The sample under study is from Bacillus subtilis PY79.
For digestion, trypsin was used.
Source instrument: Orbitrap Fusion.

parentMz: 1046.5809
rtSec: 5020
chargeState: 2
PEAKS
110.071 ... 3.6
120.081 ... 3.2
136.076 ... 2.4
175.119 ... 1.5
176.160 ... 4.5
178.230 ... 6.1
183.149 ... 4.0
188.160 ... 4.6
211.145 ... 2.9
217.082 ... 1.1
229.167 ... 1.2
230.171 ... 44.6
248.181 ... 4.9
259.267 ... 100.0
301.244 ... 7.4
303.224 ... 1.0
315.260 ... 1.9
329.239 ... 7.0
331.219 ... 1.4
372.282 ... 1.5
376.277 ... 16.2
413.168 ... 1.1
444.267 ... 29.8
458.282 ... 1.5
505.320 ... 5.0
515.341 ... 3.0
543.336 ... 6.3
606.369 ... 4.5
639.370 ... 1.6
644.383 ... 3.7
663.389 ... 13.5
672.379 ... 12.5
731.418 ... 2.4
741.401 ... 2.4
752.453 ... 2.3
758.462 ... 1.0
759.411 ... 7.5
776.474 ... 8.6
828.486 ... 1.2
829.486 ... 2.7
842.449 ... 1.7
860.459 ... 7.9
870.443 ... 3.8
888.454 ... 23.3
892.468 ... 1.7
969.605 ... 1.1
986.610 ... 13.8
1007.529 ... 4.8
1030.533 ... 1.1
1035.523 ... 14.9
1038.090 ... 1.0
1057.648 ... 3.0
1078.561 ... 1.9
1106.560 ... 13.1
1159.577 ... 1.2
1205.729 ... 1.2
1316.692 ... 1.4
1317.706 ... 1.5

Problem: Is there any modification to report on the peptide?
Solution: Yes, a TMT 6/10/11-plex tag on the N-terminus and a TMT 6/10/11-plex tag on K15.

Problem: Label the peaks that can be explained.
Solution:
y1 376.28
y2 505.32
y3 606.37
y4 663.39
y5 776.47
y7 986.61
y8 1057.65
b1 329.24
b2 444.27
b3 543.34
b4 672.38
b5 759.41
b6 888.45
b7 1035.52
b8 1106.56
b10 1316.69
y5-H2O 758.46
b5-H2O 741.40
b6-H2O 870.44
a1 301.24
a3 515.34
a4 644.38
a5 731.42
a6 860.46
a7 1007.53
a8 1078.56
internal PI-CO 183.15
internal PI 211.15
internal ES 217.08
F immonium 120.08
whole tag 230.17
b10 M+1 1317.71

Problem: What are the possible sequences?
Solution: [+229.1629]-VDVESEFAPIIGTEK[+229.1629], confident, 99%